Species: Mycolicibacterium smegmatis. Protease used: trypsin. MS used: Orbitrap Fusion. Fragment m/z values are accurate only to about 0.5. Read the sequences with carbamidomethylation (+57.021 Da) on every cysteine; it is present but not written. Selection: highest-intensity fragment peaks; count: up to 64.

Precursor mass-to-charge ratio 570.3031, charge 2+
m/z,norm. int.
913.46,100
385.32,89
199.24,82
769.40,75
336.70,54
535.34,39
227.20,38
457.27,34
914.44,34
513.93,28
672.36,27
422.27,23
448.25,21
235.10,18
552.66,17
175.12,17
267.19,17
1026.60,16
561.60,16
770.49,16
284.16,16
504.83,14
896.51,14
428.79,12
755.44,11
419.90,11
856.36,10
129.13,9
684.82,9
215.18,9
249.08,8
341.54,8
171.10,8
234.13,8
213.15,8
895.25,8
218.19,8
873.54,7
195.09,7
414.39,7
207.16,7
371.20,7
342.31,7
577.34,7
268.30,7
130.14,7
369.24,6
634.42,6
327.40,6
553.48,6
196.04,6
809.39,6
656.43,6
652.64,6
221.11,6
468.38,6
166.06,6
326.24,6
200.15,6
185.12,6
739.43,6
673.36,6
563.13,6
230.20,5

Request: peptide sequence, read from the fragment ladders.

The uncharged mass of the precursor at m/z 570.3031 (2+) is 1138.592 Da.

y ladder (C-terminus first), start = water + proton (19.018):
y1 175.12: +156.10 = R
y3 422.27: +247.15 = a mass that would fit C(+57.02) + S
y4 535.34: +113.07 = L/I
y5 672.36: +137.02 = H
y6 769.40: +97.04 = P
y7 856.36: +86.96 = S
y8 913.46: +57.10 = G
y9 1026.60: +113.14 = L/I
Beyond the last y ion, up to the whole peptide (MH+): 113.00 = L/I

b ladder from the N-terminus, baseline proton = 1.007:
b2 227.20: +226.19 = a mass that would fit E + P, or L/I + L/I
b3 284.16: +56.96 = G
b4 371.20: +87.04 = S
b5 468.38: +97.18 = P

Sequence with mass gaps: LLGSPHL<247.15>R. Read L as L or I.

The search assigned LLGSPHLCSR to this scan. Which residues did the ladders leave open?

Gap 247.15 -> C(cam)S (247.063)
Whole peptide: calculated 1138.592 Da, measured 1138.592.

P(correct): 99%
Matched peaks:
m/z 175.12: y1
m/z 199.24: a2
m/z 227.20: b2
m/z 267.19: b3-NH3
m/z 284.16: b3
m/z 336.70: y5 2+
m/z 371.20: b4
m/z 385.32: y6 2+
m/z 419.90: y7-H2O 2+
m/z 422.27: y3
m/z 428.79: y7 2+
m/z 448.25: y8-H2O 2+
m/z 457.27: y8 2+
m/z 468.38: b5
m/z 504.83: y9-H2O 2+
m/z 513.93: y9 2+
m/z 535.34: y4
m/z 561.60: parent-H2O 2+
m/z 577.34: a6
m/z 672.36: y5
m/z 673.36: y5 M+1
m/z 769.40: y6
m/z 770.49: y6 M+1
m/z 856.36: y7
m/z 896.51: y8-NH3
m/z 913.46: y8
m/z 914.44: y8 M+1
m/z 1026.60: y9